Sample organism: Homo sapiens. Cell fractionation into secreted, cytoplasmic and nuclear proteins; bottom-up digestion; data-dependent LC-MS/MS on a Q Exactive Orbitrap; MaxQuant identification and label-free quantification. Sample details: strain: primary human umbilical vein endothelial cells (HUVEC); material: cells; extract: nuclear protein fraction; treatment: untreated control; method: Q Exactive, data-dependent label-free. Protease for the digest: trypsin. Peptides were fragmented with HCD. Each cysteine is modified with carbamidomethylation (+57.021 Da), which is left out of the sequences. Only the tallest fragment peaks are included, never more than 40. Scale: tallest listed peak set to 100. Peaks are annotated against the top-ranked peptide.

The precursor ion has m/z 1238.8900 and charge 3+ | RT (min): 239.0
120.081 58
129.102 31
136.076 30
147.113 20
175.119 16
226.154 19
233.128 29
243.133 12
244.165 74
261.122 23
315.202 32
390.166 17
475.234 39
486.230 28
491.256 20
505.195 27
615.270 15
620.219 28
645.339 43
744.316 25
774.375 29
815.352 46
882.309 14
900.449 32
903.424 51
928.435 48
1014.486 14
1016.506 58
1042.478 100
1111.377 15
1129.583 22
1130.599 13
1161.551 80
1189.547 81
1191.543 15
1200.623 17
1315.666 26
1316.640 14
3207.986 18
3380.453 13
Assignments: 147.113 y1 +K; 244.165 y2 +P; 315.202 y3 +A; 475.234 y4 +C; 645.339 y6 +GL; 774.375 y7 +E; 903.424 y8 +E; 1016.506 y9 +L; 1129.583 y10 +L; 1200.623 y11 +A; 1315.666 y12 +D; 486.230 b4; 615.270 b5 +E; 744.316 b6 +E; 815.352 b7 +A; 928.435 b8 +L; 1042.478 b9 +N; 1189.547 b10 +F; 129.102 y1-H2O; 226.154 y2-H2O; 1014.486 a9; 1161.551 a10; 233.128 internal PY-CO; 243.133 internal LE; 261.122 internal PY; 390.166 internal PYE; 505.195 internal PYED; 620.219 internal PYEDD; 120.081 immonium F; 136.076 immonium Y
Match: DRVDEEALNFPYEDDFDNDVDALLEEGLCAPK isolated at M+1 (strong)
Modified residues: only the fixed ones
Chemical formula: C160H237N39O61S
Explained intensity: 87%
Cleavages seen: 18 of 31
Protein: Microprocessor complex subunit DGCR8 (DGCR8, Q8WYQ5)
Taxon: Homo sapiens
Measured neutral mass: 3713.648 Da (M+1 peak)